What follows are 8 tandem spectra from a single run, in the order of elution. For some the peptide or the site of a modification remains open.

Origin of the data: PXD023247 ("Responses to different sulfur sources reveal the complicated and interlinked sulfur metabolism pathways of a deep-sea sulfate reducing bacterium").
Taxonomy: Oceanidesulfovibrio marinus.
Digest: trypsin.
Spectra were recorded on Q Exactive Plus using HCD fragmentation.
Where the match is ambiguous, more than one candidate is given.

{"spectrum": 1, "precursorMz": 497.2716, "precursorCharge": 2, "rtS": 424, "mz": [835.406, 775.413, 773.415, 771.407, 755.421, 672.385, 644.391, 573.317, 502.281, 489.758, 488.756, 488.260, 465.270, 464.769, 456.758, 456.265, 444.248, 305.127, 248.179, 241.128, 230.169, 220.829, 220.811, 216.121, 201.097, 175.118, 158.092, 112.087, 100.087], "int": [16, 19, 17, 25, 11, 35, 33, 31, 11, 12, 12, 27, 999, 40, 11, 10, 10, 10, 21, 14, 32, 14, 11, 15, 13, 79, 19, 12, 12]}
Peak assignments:
  112.087 imm. R-NH3
  158.092 y1-NH3
  175.118 y1
  230.169 cleaved tag
  305.127 y2-NH3
  465.270 precursor-CH4SO++
  488.260 precursor-H2O++
  488.756 precursor-NH3++
  502.281 b3
  573.317 b4
  644.391 a5
  672.385 b5
  755.421 b6-CH4SO
Best hit: [+229.1629]-GTNAVM[+15.9949]R, 90%
Mass error: +1.0 ppm | Bond coverage: 4 of 6 | Taxon: Oceanidesulfovibrio marinus | Stretches of unproven order: G1-N3

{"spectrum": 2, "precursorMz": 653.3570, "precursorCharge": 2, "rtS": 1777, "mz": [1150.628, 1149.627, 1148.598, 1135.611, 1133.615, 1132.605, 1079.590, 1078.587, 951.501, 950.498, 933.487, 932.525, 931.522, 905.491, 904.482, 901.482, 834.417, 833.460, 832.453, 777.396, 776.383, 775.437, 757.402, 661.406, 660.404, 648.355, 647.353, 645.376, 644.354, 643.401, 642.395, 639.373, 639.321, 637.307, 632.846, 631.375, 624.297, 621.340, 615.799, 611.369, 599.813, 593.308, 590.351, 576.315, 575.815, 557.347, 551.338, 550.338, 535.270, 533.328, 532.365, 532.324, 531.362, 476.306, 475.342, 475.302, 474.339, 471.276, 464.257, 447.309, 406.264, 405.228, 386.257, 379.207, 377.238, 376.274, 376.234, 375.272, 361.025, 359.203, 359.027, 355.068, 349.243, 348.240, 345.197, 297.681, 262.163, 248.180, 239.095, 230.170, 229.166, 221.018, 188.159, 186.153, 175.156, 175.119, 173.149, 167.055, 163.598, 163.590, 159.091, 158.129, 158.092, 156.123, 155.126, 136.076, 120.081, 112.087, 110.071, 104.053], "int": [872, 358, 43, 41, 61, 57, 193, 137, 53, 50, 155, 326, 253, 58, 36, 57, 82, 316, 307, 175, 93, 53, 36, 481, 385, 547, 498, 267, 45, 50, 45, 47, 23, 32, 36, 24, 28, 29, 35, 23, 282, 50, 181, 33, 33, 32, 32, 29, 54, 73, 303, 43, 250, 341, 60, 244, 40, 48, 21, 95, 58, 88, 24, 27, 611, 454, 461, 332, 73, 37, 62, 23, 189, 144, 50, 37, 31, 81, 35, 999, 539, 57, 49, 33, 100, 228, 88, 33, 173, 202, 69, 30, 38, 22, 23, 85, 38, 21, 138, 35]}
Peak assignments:
  104.053 imm. M
  112.087 imm. R-NH3
  158.092 y1-NH3
  175.119 y1
  230.170 cleaved tag
  345.197 b1
  405.228 y3
  557.347 b3
  644.354 precursor-H2O++
  901.482 b6
Best hit: [+229.1629]-DLVTQDMVR, 40%; else [+229.1629]-NDDAEGVK[+229.1629], 5%
Another sequence also explains some of the peaks.

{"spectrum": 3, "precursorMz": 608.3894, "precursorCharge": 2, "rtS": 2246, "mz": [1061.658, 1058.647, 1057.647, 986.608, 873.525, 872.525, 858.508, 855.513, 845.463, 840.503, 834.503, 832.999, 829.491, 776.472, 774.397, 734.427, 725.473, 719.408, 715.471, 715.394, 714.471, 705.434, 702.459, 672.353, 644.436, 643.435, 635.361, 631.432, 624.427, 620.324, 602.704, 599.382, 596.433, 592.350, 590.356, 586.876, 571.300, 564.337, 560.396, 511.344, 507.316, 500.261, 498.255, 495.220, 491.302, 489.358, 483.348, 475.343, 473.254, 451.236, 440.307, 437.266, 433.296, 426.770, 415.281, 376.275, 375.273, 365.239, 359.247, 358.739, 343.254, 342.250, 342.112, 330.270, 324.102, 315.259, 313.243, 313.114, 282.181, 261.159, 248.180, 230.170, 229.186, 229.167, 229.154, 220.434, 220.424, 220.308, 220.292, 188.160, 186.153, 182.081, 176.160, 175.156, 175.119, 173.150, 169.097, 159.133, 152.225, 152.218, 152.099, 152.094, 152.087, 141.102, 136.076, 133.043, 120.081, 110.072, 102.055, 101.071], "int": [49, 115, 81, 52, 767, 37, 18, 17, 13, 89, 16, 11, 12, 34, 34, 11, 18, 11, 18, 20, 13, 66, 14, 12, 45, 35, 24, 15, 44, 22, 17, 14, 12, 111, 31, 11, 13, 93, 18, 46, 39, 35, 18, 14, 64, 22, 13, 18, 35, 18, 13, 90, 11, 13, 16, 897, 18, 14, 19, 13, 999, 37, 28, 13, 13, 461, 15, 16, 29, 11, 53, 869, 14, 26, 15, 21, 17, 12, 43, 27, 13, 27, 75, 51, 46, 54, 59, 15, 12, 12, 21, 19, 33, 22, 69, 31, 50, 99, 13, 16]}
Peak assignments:
  141.102 internal PA-CO
  169.097 internal PA
  230.170 cleaved tag
  282.181 internal PAL
  315.259 a1
  343.254 b1
  359.247 y1-NH3
  376.275 y1
  437.266 y6++
  440.307 b2
  483.348 a3
  491.302 y2
  498.255 internal PALTD
  511.344 b3
  592.350 y3
  596.433 a4
  599.382 precursor-H2O++
  624.427 b4
  705.434 y4
  725.473 b5
  776.472 y5
  840.503 b6
  855.513 y6-H2O
  873.525 y6
Best hit: [+229.1629]-LPALTDK[+229.1629], 99%
Mass error: +0.2 ppm | Bond coverage: 6 of 6 | Taxon: Oceanidesulfovibrio marinus | Stretches of unproven order: none

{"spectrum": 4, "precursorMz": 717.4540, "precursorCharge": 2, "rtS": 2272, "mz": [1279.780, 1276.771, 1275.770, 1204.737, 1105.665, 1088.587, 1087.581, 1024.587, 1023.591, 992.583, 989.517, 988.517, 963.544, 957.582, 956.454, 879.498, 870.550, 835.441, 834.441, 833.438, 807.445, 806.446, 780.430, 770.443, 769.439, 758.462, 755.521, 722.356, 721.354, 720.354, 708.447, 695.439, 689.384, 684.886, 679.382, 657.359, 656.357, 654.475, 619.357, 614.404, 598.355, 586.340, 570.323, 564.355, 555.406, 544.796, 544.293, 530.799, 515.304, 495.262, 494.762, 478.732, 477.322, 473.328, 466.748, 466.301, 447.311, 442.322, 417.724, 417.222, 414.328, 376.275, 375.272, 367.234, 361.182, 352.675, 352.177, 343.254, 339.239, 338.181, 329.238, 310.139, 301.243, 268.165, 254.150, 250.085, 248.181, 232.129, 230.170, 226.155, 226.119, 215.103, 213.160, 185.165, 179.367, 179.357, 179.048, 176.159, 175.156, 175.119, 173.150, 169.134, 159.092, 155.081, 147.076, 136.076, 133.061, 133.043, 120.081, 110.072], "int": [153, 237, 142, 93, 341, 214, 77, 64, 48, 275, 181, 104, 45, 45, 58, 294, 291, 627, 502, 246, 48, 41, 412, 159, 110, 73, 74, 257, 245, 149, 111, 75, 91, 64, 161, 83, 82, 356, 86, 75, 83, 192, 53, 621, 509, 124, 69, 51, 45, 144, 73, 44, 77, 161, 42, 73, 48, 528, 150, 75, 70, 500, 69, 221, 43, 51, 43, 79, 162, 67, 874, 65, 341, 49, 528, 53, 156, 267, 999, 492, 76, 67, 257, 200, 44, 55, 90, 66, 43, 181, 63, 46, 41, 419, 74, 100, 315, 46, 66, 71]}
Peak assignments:
  230.170 cleaved tag
  301.243 a1
  329.238 b1
  376.275 y1
  414.328 a2
  442.322 b2
  477.322 y2
  555.406 b3
  564.355 y3
  654.475 b4
  679.382 y4
  708.447 precursor-H2O++
  755.521 b5
  780.430 y5
  870.550 b6
  879.498 y6
  957.582 b7
  992.583 y7
  1105.665 y8
Best hit: [+229.1629]-VILVTDSTK[+229.1629], 99%
Mass error: +1.9 ppm | Bond coverage: 8 of 8 | Taxon: Oceanidesulfovibrio marinus | Stretches of unproven order: none

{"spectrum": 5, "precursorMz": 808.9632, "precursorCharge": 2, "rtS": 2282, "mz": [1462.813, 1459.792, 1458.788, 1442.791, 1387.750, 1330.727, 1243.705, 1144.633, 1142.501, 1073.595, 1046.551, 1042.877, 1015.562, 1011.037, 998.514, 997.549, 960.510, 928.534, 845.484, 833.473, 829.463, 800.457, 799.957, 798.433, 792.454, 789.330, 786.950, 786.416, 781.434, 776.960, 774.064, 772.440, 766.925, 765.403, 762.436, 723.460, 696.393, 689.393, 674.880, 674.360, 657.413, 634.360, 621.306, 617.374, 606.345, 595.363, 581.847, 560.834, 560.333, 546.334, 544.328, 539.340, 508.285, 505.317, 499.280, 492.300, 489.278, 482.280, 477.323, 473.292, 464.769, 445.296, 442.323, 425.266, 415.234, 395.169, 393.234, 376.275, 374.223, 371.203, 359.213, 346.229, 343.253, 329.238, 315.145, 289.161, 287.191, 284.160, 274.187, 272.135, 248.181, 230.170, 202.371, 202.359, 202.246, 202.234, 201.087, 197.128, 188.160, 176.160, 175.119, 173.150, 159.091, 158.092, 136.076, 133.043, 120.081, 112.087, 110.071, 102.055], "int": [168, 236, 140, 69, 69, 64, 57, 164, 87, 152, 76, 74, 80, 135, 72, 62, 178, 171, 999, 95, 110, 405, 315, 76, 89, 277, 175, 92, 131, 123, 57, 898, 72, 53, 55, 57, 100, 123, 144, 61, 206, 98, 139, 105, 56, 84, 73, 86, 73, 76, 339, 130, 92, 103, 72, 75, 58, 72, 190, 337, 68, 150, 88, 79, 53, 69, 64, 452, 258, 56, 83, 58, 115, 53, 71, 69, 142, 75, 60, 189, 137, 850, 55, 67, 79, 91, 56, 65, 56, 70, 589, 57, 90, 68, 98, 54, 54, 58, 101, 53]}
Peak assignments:
  112.087 imm. R-NH3
  158.092 y1-NH3
  175.119 y1
  230.170 cleaved tag
  272.135 y2-NH3
  287.191 b1
  289.161 y2
  346.229 a2
  371.203 y3-NH3
  374.223 b2
  445.296 a3
  473.292 b3
  489.278 y4
  544.328 b4
  657.413 b5
  689.393 y6
  772.440 b6
  799.957 precursor-H2O++
  800.457 precursor-H2O++ isotope
  829.463 b7
  845.484 y8
  928.534 b8
  960.510 y9
  997.549 b9-H2O
  1015.562 b9
  1073.595 y10
  1144.633 y11
  1243.705 y12
  1330.727 y13
Best hit: [+229.1629]-GSVALDGVSLTVNR, 99%
Mass error: +1.4 ppm | Bond coverage: 12 of 13 | Stretches of unproven order: T11-V12

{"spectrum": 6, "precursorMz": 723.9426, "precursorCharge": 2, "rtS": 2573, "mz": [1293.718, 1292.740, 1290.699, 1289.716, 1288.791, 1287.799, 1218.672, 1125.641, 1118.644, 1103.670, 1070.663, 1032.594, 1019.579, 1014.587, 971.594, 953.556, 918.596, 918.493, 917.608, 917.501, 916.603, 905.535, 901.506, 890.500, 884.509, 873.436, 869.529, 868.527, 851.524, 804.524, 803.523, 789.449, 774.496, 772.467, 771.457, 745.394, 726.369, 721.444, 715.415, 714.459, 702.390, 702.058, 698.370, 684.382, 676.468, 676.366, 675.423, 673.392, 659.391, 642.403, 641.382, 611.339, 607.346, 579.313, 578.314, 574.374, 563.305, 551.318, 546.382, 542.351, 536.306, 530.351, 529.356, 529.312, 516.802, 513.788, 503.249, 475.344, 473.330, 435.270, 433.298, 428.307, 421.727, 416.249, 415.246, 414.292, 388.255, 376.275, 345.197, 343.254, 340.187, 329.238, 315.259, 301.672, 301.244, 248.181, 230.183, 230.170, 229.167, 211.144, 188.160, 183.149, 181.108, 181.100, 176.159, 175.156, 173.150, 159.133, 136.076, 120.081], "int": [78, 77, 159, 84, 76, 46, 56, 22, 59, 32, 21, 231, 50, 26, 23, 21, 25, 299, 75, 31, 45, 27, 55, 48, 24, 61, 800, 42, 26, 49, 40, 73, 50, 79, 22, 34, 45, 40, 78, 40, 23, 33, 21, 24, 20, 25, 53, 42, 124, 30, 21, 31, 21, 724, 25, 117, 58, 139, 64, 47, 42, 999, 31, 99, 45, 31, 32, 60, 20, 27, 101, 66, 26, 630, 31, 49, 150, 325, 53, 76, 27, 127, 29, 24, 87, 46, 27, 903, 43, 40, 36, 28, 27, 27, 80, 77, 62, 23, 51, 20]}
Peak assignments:
  230.170 cleaved tag
  301.244 a1
  329.238 b1
  376.275 y1
  428.307 b2
  433.298 y2
  529.356 y3-NH3
  542.351 b3
  546.382 y3
  551.318 y8-NH3++
  673.392 b4
  675.423 y4
  772.467 b5
  774.496 y5
  901.506 b6
  905.535 y6
  1014.587 b7
  1019.579 y7
  1118.644 y8
Best hit: [+229.1629]-VVNMVELGK[+229.1629], 99%
Mass error: +1.7 ppm | Bond coverage: 8 of 8 | Stretches of unproven order: none
Another precursor seems to contribute: [+229.1629]-WYPLEPGK[+229.1629] (2+, m/z 724.42): y3 530.351, b2 579.313, y4 659.391, b3 676.366, b4 789.449, y6 869.529, b5 918.493, y7 1032.594

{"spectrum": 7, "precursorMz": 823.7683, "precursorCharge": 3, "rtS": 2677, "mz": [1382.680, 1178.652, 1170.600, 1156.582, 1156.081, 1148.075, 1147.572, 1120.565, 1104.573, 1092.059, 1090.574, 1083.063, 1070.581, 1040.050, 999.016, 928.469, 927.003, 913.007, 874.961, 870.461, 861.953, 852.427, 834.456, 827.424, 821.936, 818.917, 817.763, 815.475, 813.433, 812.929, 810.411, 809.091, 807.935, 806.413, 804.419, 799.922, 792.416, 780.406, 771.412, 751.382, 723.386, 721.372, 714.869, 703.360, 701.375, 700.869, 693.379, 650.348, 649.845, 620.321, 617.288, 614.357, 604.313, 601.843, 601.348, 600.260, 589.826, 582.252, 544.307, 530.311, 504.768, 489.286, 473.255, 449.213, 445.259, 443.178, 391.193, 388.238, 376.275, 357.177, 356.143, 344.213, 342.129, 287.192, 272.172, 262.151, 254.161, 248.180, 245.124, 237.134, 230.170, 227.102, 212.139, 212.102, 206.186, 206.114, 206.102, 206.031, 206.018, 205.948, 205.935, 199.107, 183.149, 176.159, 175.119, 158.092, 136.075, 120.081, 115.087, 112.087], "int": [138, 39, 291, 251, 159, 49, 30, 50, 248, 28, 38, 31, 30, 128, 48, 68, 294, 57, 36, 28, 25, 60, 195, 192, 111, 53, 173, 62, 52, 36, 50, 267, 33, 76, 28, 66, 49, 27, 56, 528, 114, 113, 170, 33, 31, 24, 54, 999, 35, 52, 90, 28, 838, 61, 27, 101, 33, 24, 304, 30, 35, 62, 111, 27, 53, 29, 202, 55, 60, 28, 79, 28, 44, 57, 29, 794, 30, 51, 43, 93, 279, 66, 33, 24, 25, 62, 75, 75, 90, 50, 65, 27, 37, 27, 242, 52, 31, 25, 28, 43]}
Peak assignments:
  112.087 imm. R-NH3
  120.081 imm. F
  158.092 y1-NH3
  175.119 y1
  199.107 internal TP
  227.102 internal PE
  230.170 cleaved tag
  245.124 y2-NH3
  254.161 internal PR
  262.151 y2
  287.192 b1
  342.129 internal PDE
  344.213 b2
  356.143 internal PEE
  357.177 y6-NH3++
  391.193 y3
  443.178 internal PEES
  445.259 a3
  473.255 b3
  544.307 b8++
  600.260 y5-NH3
  617.288 y5
  620.321 b4
  650.348 b10++
  693.379 a5
  703.360 b5-H2O
  714.869 b11++
  721.372 b5
  771.412 b12++
  812.929 b13-H2O++
  813.433 b13-H2O++ isotope
  817.763 precursor-H2O+++
  821.936 b13++
  827.424 y7
  834.456 b6
  861.953 b14-NH3++
  870.461 b14++
  874.961 y15++
  927.003 b15++
  928.469 y8
  999.016 y17++
  1040.050 b17++
  1070.581 b8-NH3
  1092.059 y19++
  1104.573 b18++
  1170.600 y10
  1382.680 y12
Best hit: [+229.1629]-GGEFTLPRPDELTPLPEESR, 99%
Mass error: +3.3 ppm | Bond coverage: 16 of 19 | Stretches of unproven order: P7-R8, P9-D10, P16-E17

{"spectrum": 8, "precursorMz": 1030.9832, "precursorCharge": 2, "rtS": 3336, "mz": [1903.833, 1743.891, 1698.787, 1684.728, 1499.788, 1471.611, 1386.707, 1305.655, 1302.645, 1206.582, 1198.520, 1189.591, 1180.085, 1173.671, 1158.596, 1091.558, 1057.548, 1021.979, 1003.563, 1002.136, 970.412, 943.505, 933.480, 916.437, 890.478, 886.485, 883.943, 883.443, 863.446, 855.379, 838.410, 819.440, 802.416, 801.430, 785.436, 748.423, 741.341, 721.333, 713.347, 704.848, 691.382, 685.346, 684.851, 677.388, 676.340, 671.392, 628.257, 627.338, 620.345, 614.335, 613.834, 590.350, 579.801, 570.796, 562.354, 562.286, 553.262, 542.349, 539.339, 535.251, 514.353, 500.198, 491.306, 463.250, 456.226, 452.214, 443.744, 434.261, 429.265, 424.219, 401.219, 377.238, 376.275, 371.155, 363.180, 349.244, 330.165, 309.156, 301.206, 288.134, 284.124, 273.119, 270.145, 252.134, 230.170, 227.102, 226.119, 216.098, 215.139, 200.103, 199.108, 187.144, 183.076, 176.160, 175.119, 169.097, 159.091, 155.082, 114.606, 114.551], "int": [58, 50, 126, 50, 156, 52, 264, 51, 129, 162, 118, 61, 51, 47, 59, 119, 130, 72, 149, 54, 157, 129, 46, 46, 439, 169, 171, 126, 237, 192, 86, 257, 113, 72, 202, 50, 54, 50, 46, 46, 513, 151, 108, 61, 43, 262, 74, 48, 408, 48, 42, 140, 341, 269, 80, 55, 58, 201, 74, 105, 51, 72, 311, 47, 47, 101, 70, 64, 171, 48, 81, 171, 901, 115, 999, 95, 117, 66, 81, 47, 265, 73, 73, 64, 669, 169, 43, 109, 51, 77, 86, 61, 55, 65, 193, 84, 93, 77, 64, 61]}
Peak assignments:
  175.119 y1
  230.170 cleaved tag
  349.244 a1
  363.180 y3
  377.238 b1
  434.261 b2
  562.354 a4
  590.350 b4
  677.388 b5
  748.423 b6
  855.379 y7
  863.446 b7
  970.412 y8
  1021.979 precursor-H2O++
  1091.558 b9
  1198.520 y10
  1206.582 b10
  1305.655 b11
  1471.611 y13
  1684.728 y16
  1698.787 b14
Best hit: [+229.1629]-FGGVSADLDDVFMDGMR, 99%
Mass error: -1.3 ppm | Bond coverage: 11 of 16 | Taxon: Oceanidesulfovibrio marinus | Stretches of unproven order: G3-V4, L8-D9, F12-D14, G15-M16